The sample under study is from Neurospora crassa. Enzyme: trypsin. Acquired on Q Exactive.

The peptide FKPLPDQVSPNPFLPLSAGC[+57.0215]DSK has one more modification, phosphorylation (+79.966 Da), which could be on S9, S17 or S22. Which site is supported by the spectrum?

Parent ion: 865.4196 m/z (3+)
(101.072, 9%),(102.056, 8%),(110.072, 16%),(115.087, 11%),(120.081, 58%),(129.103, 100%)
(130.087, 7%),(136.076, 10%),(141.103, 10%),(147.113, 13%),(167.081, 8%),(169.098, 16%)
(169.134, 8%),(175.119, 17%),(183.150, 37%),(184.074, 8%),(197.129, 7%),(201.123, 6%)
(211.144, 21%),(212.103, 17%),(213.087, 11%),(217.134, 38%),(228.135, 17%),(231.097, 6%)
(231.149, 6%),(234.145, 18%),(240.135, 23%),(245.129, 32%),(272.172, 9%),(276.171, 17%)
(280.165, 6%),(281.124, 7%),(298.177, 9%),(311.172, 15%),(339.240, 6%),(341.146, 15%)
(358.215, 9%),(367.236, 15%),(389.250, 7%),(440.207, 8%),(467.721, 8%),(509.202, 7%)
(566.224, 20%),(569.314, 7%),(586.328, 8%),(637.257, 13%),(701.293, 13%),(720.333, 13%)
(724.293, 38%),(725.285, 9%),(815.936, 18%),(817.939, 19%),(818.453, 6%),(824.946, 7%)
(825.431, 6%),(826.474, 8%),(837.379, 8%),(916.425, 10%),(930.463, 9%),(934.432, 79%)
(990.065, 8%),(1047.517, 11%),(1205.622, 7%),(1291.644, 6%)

With the modification on S9 there is a fit to y7 at 724.293, y9 at 934.432 and y10 at 1047.517; with it on S17 there is not. It is S9, and not S22, that fits y5 at 566.224, y7 at 724.293 and y9 at 934.432. S9 carries the modification: FKPLPDQVS[+79.9663]PNPFLPLSAGC[+57.0215]DSK.

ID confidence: 0.99
Matched peaks: 129.10 (y1-H2O); 934.43 (y9); 120.08 (immonium F); 724.29 (y7); 566.22 (y5); 234.15 (y2); 276.17 (b2); 341.15 (internal PDQ); 637.26 (y6); 147.11 (y1); 1047.52 (y10); 916.43 (y9-H2O); 358.22 (internal PFL); 101.07 (immonium Q); 298.18 (internal PLS); 837.38 (y8); 467.72 (y9++); 130.09 (y1-NH3); 509.20 (y4); 1205.62 (b11-H3PO4); 1291.64 (y12); 339.24 (internal KPL); 280.17 (internal PLS-H2O)